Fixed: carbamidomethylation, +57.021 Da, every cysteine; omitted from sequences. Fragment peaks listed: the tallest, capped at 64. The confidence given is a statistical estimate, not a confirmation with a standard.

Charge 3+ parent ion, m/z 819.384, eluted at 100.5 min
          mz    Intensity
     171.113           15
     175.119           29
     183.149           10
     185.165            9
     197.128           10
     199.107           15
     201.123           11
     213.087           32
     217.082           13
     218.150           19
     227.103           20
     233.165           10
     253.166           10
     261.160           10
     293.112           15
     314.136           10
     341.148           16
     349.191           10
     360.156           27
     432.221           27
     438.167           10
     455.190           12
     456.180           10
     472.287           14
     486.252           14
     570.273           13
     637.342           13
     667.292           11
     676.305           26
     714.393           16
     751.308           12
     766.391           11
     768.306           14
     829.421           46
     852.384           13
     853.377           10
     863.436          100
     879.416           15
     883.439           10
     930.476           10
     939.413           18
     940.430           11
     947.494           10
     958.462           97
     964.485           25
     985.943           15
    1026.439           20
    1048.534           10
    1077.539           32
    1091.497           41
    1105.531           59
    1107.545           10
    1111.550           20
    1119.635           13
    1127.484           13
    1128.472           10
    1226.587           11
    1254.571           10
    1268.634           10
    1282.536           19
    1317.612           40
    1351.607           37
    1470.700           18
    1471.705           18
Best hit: LRFPAEDEFPDLSSHNN[Deamidated]HMAK
P(correct): 0.70
Competing matches: LRFPAEDEFPDLSSHN[Deamidated]NHMAK (confidence 0.25)
From protein: Creatine kinase B-type (Ckb, Q04447)
Location: 12-32
Precursor neutral mass: 2455.130 Da
Marked peaks under the best match:
* 201.123 = y2-NH3
* 218.150 = y2
* 253.166 = b2-NH3
* 349.191 = y3
* 360.156 = FPD internal
* 486.252 = y4
* 570.273 = y10(2+)
* 667.292 = y12-H2O(2+)
* 676.305 = y12(2+)
* 714.393 = b6
* 829.421 = b7
* 852.384 = y7
* 939.413 = y8
* 958.462 = b8
* 985.943 = b17(2+)
* 1026.439 = y9
* 1077.539 = a9
* 1105.531 = b9
* 1254.571 = y11
* 1317.612 = b11
* 1351.607 = y12

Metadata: Sampled organism(s): Mus musculus. Conditions of this sample: genotype: wild type. The digesting enzyme was trypsin. Acquisition: HCD on Q Exactive Plus.